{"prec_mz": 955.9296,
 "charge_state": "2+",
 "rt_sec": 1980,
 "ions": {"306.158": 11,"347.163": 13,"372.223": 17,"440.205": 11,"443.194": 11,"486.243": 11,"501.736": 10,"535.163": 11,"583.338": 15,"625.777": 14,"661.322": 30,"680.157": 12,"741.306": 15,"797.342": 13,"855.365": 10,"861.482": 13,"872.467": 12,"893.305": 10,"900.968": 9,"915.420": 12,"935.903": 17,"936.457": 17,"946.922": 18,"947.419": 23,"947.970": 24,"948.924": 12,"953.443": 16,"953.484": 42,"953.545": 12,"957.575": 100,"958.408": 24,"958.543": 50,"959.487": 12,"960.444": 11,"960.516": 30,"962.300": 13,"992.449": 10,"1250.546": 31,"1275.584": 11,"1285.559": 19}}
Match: IGFDLDHDEKDSSYNR [fairly high, 90%]
PTMs: none; Molecular formula: C81H119N23O31; Calculated monoisotopic mass: 1909.8442 Da; Precursor error: +0.2 ppm; Explained intensity: 22%; Bonds covered: 4 of 15; Stretches of unproven order: I1-F3, D4-D6, H7-K10, S12-R16
Peak identities:
625.777,y_10^2
661.322,b_6
741.306,y_6
797.342,y_13^2
946.922,p-H2O^2
947.419,p-NH3^2
1250.546,y_10
1285.559,b_11

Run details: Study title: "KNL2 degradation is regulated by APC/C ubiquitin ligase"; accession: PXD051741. Sample origin: Arabidopsis thaliana. Sample details: extract: IgG bead affinity purification, in-gel tryptic digest. Digestion was done with trypsin. Note that the instrument was maXis.